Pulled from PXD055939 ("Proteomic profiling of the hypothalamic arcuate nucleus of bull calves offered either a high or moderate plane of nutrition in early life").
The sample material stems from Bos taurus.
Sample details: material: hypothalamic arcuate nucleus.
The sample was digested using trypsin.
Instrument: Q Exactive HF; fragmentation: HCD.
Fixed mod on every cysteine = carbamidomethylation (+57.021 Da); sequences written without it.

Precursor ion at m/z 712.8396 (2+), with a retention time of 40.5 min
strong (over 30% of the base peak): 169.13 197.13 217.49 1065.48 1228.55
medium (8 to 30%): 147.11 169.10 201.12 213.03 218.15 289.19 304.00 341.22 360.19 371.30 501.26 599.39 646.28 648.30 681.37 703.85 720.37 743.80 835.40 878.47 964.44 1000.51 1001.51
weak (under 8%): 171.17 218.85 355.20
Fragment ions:
a2+	169.13
y11+	1228.55
b2+	197.13
y10+	1065.48
y8+	835.40
y9+	964.44
y1+	147.11
b3+	360.19
y7+	720.37
y3+	289.19
y2+	218.15
y2-NH3+	201.12
Candidate sequences:
1. PVYTEDCSLAAAK (near certain)
Modified residues: only the fixed ones
Chemical formula: C61H97N15O22S
Matched intensity: 63%
Bonds covered: 8 of 12
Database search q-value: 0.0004
Order not fixed by the main ion series: P1-V2, C7-A10